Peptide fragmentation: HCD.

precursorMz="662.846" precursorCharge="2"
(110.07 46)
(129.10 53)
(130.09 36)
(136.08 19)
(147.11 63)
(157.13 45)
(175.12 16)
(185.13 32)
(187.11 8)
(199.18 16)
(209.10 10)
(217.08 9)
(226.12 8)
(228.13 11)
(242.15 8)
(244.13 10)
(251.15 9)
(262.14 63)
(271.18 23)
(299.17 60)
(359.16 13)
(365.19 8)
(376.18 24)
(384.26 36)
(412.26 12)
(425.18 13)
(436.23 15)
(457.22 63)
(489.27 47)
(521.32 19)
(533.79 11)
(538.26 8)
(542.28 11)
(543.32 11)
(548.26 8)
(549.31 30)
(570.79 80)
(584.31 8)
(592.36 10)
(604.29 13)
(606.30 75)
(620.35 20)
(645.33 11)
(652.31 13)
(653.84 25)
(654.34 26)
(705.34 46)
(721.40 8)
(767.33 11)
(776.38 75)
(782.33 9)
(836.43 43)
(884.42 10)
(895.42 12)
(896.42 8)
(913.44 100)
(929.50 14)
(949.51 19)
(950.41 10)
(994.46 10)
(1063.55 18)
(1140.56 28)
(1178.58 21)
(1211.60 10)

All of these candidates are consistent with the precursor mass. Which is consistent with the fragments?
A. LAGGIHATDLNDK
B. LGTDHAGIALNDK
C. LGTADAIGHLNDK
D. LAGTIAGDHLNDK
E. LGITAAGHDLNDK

The answer is LAGGIHATDLNDK, option A.

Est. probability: 99%
Assigned peaks:
110.07 → imm. H
129.10 → y(1)-H2O
130.09 → y(1)-NH3
147.11 → y(1)
157.13 → a(2)
185.13 → b(2)
209.10 → HA internal
217.08 → TD internal
228.13 → LN internal
242.15 → b(3)
244.13 → y(2)-H2O
251.15 → IH internal
262.14 → y(2)
271.18 → a(4)
299.17 → b(4)
359.16 → y(3)-NH3
365.19 → GGIH internal
376.18 → y(3)
384.26 → a(5)
412.26 → b(5)
425.18 → HATD internal
457.22 → y(8) 2+
489.27 → y(4)
521.32 → a(6)
542.28 → y(10) 2+
549.31 → b(6)
570.79 → y(11) 2+
592.36 → a(7)
604.29 → y(5)
606.30 → y(12) 2+
620.35 → b(7)
653.84 → p-H2O 2+
654.34 → p-NH3 2+
705.34 → y(6)
721.40 → b(8)
776.38 → y(7)
836.43 → b(9)
895.42 → y(8)-H2O
896.42 → y(8)-NH3
913.44 → y(8)
949.51 → b(10)
1063.55 → b(11)
1140.56 → y(11)
1178.58 → b(12)
1211.60 → y(12)